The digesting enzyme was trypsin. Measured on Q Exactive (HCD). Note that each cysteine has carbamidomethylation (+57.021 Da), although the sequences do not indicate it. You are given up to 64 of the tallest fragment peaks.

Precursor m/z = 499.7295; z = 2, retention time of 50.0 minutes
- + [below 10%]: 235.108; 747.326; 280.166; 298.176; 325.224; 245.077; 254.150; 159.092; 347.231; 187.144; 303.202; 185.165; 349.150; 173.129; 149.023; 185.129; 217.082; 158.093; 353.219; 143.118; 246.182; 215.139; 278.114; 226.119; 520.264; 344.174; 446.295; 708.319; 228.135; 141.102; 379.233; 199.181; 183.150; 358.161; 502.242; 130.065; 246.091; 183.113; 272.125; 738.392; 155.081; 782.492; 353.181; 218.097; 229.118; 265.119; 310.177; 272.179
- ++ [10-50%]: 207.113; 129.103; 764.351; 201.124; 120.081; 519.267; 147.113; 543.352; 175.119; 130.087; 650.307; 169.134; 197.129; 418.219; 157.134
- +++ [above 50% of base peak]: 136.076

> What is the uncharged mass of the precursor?
The m/z less the proton mass (1.00728), all multiplied by 2, is 997.444 Da.

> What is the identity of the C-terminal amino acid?
The residue is arginine (R).

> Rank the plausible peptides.
AYNMTGWR
Confidence: 99%
Other possibilities: nothing close

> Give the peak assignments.
imm. Y = 136.076; a2 = 207.113; y6 = 764.351; y4 = 519.267; y1 = 175.119; y5 = 650.307; y3 = 418.219; b2 = 235.108; y6-17 = 747.326; imm. W = 159.092; b3 = 349.150; y1-17 = 158.093; internal YN = 278.114; y2-17 = 344.174; y4-17 = 502.242; internal NM = 246.091; internal NM-28 = 218.097